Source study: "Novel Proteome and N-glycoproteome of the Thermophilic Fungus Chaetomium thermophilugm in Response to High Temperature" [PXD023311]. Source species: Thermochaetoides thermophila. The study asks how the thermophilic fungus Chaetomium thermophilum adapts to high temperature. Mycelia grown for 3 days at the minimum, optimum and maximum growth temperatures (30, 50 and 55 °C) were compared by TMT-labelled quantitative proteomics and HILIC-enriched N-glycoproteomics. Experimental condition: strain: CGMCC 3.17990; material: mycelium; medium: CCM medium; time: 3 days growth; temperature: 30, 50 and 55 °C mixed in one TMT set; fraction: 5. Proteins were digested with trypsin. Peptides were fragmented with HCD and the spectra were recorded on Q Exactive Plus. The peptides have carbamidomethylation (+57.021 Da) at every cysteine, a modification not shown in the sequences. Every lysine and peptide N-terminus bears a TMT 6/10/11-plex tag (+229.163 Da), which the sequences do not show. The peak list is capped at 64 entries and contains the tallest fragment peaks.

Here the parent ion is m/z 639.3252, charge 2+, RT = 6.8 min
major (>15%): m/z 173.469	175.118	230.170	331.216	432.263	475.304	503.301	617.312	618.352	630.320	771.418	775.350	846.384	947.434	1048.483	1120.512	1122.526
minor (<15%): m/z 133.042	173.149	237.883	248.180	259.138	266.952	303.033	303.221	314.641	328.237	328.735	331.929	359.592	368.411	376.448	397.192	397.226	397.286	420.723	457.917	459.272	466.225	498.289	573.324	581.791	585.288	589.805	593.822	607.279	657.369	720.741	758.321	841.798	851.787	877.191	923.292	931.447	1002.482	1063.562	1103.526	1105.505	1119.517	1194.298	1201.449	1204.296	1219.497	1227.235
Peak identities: y1 (175.118); y7 (775.350); y8 (846.384); y9 (947.434); b1 (331.216); b2 (432.263); b3 (503.301); b5 (657.369); b6 (771.418); b7 (931.447); b8 (1002.482); b9 (1103.526); y2-NH3 (259.138); y7-NH3 (758.321); a1 (303.221); a3 (475.304); p-H2O++ (630.320); immonium C(cam) (133.042); cleaved tag (230.170)
Rank 1: TTAPGNCATR - very high
Elemental formula: C48[13C]4H89N16[15N]O18S; Calculated mass: 1276.6397 Da; Mass error: -3.0 ppm; Explained intensity: 44%; Bonds covered: 8 of 9; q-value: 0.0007; Source protein: Hypercellular protein hypA-like protein (CTHT_0028180, G0S7H7); Position in protein: 1224-1233; Protein's organism: Chaetomium thermophilum; Neutral mass: 1276.636 Da; Order taken from the database: P4-G5